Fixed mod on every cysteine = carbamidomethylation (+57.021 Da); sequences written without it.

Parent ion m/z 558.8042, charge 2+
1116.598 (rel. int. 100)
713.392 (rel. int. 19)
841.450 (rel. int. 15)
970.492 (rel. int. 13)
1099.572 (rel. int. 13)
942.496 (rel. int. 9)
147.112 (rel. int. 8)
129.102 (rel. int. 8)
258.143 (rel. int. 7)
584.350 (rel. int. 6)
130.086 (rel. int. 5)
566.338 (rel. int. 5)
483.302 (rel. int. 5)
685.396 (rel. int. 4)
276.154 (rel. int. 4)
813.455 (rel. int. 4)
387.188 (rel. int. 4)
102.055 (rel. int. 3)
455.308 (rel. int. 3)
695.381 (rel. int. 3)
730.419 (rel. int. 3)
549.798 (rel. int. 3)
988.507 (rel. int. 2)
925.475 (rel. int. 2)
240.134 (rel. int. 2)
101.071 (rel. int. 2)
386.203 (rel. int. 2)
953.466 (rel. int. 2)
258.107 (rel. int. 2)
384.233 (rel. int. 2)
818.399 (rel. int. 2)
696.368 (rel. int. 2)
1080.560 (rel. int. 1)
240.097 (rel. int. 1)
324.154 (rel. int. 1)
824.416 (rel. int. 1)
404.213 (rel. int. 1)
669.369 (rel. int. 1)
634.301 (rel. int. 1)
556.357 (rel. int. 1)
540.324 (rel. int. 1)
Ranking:
  KLRDAEQEK [firm, 99%]
Theoretical neutral mass: 1115.5935 Da | Mass error: +0.3 ppm | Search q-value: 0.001 | Order not fixed by the main ion series: L2-A5
Ions assigned: {"147.112": "y1+", "276.154": "y2+", "404.213": "y3+", "988.507": "y8+", "584.350": "b5+", "713.392": "b6+", "841.450": "b7+", "970.492": "b8+", "129.102": "y1-H2O+", "130.086": "y1-NH3+", "258.143": "y2-H2O+", "386.203": "y3-H2O+", "387.188": "y3-NH3+", "566.338": "b5-H2O+", "695.381": "b6-H2O+", "696.368": "b6-NH3+", "824.416": "b7-NH3+", "953.466": "b8-NH3+", "556.357": "a5+", "685.396": "a6+", "813.455": "a7+", "942.496": "a8+", "549.798": "p-H2O++", "1116.598": "p+", "101.071": "immonium Q", "102.055": "immonium E"}

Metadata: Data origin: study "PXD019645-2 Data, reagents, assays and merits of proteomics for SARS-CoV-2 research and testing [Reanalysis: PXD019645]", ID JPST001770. Digestion: trypsin. Spectra were acquired on Orbitrap Fusion Lumos.